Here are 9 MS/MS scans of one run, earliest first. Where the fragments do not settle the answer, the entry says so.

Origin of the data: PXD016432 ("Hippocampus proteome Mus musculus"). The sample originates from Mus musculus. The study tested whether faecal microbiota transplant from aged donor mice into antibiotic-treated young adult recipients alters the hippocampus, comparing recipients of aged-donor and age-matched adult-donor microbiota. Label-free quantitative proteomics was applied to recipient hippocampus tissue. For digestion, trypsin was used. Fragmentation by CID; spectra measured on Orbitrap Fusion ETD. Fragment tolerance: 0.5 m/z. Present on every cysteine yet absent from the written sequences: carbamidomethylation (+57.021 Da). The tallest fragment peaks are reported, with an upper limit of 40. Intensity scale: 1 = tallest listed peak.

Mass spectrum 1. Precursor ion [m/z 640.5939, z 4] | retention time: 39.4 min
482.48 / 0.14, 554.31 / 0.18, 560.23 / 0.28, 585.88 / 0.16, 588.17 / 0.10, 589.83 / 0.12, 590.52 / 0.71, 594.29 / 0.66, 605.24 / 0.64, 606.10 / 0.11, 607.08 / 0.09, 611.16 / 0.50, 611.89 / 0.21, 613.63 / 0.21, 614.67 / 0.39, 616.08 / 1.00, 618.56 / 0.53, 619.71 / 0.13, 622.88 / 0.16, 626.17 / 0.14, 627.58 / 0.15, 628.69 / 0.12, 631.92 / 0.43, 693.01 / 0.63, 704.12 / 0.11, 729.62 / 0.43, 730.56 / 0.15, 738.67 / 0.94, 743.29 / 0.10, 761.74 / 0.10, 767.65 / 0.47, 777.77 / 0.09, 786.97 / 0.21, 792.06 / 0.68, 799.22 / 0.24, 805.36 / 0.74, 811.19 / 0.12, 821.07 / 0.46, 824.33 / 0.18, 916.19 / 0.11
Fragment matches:
* 482.48 = y8^2+
* 693.01 = y18^3+
* 704.12 = y12^2+
* 729.62 = y6
* 730.56 = y6 13C
* 738.67 = y19^3+
* 761.74 = y13^2+
* 767.65 = b7 or b20^3+
* 792.06 = y20^3+
* 799.22 = b14^2+
* 805.36 = b21^3+
* 821.07 = y21^3+
* 916.19 = b16^2+
Sequences that fit: {"VSCHGLLDRDTLTKPHPCVLLK": "99%"}
Modified residues: only the fixed ones; Cleavages seen: 9 of 21; Protein match: Copine-6 (Cpne6, Q9Z140); Precursor neutral mass: 2558.346 Da; Order not shown by the fragments: G5-R9, T11-K14, P15-H16, P17-L21

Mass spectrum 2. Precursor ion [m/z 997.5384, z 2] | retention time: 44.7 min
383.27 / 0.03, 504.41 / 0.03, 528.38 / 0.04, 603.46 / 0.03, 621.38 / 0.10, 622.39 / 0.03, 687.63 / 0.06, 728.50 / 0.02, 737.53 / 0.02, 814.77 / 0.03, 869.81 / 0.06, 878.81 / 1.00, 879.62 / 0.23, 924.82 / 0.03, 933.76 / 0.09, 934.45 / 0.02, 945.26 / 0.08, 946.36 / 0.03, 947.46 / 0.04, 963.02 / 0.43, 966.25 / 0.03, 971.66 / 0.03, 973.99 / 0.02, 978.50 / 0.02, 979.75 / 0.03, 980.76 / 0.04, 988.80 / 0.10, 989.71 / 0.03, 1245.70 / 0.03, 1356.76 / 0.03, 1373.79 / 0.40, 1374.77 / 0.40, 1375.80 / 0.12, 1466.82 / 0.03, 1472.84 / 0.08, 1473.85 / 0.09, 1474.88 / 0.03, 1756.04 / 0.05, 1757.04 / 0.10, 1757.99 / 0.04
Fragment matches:
* 504.41 = b5-18
* 528.38 = y4
* 603.46 = b6-18
* 621.38 = b6
* 622.39 = b6 13C
* 687.63 = y12^2+
* 728.50 = y6
* 878.81 = y16^2+
* 988.80 = p-18^2+
* 1356.76 = y12-17
* 1373.79 = y12
* 1374.77 = y12 13C
* 1466.82 = b14
* 1472.84 = y13
* 1473.85 = y13 13C
* 1756.04 = y16
Sequences that fit: {"THPSVVPGCIAFSLPQRK": "90%"}
Modified residues: only the fixed ones; Cleavages seen: 5 of 17; Protein match: Vesicle-fusing ATPase (Nsf, P46460); Precursor neutral mass: 1993.062 Da; Order not shown by the fragments: T1-H2, P3-V5, P7-F12, S13-L14, P15-K18

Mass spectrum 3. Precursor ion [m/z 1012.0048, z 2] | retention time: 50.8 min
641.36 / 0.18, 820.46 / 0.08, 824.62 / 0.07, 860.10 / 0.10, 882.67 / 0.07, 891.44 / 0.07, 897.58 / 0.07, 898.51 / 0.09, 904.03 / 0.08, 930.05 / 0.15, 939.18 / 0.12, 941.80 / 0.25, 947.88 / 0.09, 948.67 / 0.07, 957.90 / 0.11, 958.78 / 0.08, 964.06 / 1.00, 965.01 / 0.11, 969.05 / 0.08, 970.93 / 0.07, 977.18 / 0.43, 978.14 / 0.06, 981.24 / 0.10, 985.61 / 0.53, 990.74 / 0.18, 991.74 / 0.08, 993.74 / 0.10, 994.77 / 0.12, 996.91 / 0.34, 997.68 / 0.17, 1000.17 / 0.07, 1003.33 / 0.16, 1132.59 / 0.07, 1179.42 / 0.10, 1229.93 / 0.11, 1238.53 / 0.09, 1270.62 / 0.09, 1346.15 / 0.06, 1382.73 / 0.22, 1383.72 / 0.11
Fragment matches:
* 641.36 = b6
* 824.62 = b14^2+
* 860.10 = b15^2+
* 891.44 = b8
* 939.18 = b17^2+
* 1003.33 = p-18^2+
* 1132.59 = y10
* 1382.73 = y12
* 1383.72 = y12 13C
Sequences that fit: {"GRQLADHLGFEFFEASAK": "90%"}
Modified residues: none; Cleavages seen: 5 of 17; Protein match: Ras-related protein Rab-3A (Rab3a, P63011); Precursor neutral mass: 2021.995 Da; Order not shown by the fragments: G1-D6, H7-L8, G9-E14, S16-A17

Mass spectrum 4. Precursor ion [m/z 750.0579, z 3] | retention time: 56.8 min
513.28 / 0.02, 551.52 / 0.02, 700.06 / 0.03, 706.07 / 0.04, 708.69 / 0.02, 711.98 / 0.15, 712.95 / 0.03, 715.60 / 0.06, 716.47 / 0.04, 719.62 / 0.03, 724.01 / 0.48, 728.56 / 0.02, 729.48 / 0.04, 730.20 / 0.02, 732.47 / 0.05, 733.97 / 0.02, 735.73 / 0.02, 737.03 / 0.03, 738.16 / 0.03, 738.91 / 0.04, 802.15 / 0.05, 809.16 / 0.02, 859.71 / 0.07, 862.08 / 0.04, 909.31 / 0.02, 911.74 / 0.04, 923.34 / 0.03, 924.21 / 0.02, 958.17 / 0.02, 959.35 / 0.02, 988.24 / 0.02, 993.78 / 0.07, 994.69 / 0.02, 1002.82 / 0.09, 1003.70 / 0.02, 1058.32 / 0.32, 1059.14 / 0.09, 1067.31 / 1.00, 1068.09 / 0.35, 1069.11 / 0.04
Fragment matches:
* 711.98 = b20^3+
* 859.71 = y16^2+
* 1002.82 = b19^2+
* 1058.32 = b20-18^2+
* 1067.31 = b20^2+
Sequences that fit: {"ESNTVFSFLGLKPRPASTAEP": "90%"}
Modified residues: none; Cleavages seen: 3 of 20; Protein match: SH3 domain-binding glutamic acid-rich-like protein 2 (Sh3bgrl2, Q8BG73); Precursor neutral mass: 2247.152 Da; Order not shown by the fragments: E1-V5, F6-A19

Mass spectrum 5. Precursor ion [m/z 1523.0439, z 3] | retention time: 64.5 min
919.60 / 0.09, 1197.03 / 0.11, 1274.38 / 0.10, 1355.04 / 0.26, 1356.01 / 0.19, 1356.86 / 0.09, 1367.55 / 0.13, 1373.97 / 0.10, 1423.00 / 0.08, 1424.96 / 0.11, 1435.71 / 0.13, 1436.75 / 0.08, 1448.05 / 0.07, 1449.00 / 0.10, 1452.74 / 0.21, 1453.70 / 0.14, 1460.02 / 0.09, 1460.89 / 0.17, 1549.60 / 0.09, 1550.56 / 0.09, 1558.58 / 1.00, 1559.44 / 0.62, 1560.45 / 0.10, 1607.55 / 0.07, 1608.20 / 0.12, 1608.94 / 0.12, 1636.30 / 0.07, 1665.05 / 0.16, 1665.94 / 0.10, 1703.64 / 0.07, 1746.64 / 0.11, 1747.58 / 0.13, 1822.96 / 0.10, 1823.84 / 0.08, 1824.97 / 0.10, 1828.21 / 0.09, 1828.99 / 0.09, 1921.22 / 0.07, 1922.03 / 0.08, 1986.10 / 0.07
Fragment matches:
* 919.60 = y7
* 1274.38 = y20^2+
* 1424.96 = y23^2+
* 1435.71 = b12-17
* 1436.75 = b12-17 13C
* 1448.05 = y36^3+
* 1452.74 = b12
* 1453.70 = b12 13C
* 1460.02 = y24^2+
* 1549.60 = b13
* 1550.56 = b13 13C
* 1558.58 = y26^2+
* 1608.20 = y27^2+
* 1665.05 = y28^2+
* 1703.64 = y13
* 1746.64 = y29^2+
* 1824.97 = b31^2+
* 1828.21 = y30^2+
Sequences that fit: {"LLNQEEGEYYNVPVADADNCSLLQKFEACNYPLELYER": "90%"}
Modified residues: only the fixed ones; Cleavages seen: 12 of 37; Protein match: Protein kinase C gamma type (Prkcg, P63318); Precursor neutral mass: 4566.110 Da; Order not shown by the fragments: N3-E8, D16-D18, N19-K25, F26-Y31, P32-R38

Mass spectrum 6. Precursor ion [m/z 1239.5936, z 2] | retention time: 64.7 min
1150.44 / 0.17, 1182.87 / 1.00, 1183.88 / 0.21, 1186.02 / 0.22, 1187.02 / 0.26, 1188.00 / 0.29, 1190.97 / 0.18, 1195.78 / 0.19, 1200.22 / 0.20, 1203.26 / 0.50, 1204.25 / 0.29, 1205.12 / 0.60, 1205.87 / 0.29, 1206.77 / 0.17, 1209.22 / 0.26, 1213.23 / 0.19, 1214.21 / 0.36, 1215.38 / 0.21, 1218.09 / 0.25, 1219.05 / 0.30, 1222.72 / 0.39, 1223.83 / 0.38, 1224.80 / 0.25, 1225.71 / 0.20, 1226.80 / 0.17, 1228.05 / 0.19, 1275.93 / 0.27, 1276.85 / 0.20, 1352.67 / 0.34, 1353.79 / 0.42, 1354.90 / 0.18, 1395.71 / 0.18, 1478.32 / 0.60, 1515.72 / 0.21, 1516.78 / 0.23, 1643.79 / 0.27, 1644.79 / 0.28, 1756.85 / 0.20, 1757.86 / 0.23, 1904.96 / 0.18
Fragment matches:
* 1352.67 = b11
* 1515.72 = b12
* 1516.78 = b12 13C
* 1643.79 = b13
* 1644.79 = b13 13C
* 1756.85 = b14
* 1757.86 = b14 13C
Sequences that fit: {"[+42.0106]-ATITCTRFTEEYQLFEELGK": "90%"}
Modified residues: acetylation on the N-terminus; Cleavages seen: 4 of 19; Protein match: Calcium/calmodulin-dependent protein kinase type II subunit alpha (Camk2a, P11798); Precursor neutral mass: 2477.173 Da; Order not shown by the fragments: A1-E11, F15-K20

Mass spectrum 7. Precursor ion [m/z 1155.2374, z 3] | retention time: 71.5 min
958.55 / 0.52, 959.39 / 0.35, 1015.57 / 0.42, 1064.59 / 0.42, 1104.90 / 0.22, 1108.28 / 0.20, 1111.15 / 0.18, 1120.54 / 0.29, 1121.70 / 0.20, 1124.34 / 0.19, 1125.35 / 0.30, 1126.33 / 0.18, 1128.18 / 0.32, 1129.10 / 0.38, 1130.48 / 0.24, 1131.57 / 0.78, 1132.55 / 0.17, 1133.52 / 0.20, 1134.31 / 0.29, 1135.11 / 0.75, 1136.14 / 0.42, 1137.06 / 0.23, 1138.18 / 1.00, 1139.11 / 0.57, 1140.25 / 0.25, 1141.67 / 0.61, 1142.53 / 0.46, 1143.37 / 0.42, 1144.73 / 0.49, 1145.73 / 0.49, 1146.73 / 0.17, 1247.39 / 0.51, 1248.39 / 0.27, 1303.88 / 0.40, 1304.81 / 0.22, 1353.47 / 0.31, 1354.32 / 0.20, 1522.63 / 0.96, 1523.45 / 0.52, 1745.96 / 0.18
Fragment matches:
* 1064.59 = y28^3+
* 1108.28 = y29^3+
* 1131.57 = y30^3+
* 1247.39 = y22^2+
* 1303.88 = y23^2+
* 1353.47 = y24^2+
* 1522.63 = y27^2+
Sequences that fit: {"AAMFPLQVLGFEVDAVNSVQFSNHTGYAHWK": "60%"}
Precursor neutral mass: 3462.690 Da

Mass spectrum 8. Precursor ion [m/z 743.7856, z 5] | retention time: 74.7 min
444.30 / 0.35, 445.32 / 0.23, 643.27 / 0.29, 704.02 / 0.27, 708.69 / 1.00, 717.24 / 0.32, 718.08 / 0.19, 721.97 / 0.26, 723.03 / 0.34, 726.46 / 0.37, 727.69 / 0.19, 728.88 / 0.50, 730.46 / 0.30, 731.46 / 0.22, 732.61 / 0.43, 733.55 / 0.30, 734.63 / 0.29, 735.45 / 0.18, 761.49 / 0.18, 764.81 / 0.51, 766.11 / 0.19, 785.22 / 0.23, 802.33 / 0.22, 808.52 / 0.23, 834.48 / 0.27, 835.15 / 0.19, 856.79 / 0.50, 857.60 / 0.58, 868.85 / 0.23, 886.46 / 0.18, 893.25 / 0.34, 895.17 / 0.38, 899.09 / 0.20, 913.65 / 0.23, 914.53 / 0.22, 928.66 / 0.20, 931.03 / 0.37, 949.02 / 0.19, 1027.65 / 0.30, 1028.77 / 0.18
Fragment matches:
* 704.02 = b13^2+
* 708.69 = y17^3+
* 732.61 = b14^2+
* 785.22 = y6
* 808.52 = b8
* 886.46 = y7
* 895.17 = b25^3+
* 913.65 = y14^2+
* 949.02 = y15^2+
Sequences that fit: {"LLKPPGSDVLCILGAGVQAYSHYEIFTEQFSFK": "90%"}
Modified residues: only the fixed ones; Cleavages seen: 9 of 32; Protein match: Ketimine reductase mu-crystallin (Crym, O54983); Precursor neutral mass: 3713.892 Da; Order not shown by the fragments: L1-D8, V9-L13, A15-G16, V17-Q18, Y20-I25, E28-K33

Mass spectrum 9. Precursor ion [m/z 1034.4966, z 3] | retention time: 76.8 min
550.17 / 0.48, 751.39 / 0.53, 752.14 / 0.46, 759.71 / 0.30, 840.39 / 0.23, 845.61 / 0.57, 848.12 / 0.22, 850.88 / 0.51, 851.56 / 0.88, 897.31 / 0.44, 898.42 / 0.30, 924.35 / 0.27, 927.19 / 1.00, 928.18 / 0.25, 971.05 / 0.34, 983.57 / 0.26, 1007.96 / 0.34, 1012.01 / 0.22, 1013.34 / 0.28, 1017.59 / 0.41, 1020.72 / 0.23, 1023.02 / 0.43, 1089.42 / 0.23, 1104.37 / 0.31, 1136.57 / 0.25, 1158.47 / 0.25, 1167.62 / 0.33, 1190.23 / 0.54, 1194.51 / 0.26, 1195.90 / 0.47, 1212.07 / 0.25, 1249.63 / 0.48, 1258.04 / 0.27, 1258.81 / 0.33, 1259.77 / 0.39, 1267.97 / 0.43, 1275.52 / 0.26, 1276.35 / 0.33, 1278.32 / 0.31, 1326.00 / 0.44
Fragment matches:
* 840.39 = b15^2+
* 848.12 = y16^2+
* 924.35 = b7
* 927.19 = y18^2+
* 983.57 = y19^2+
* 1089.42 = y21^2+
* 1136.57 = b9
* 1249.63 = b10
* 1278.32 = y24^2+
Sequences that fit: {"[+42.0106]-MDEEYDVIVLGTGLTECILSGIM[+15.9949]SVNGK": "60%"}
Precursor neutral mass: 3100.468 Da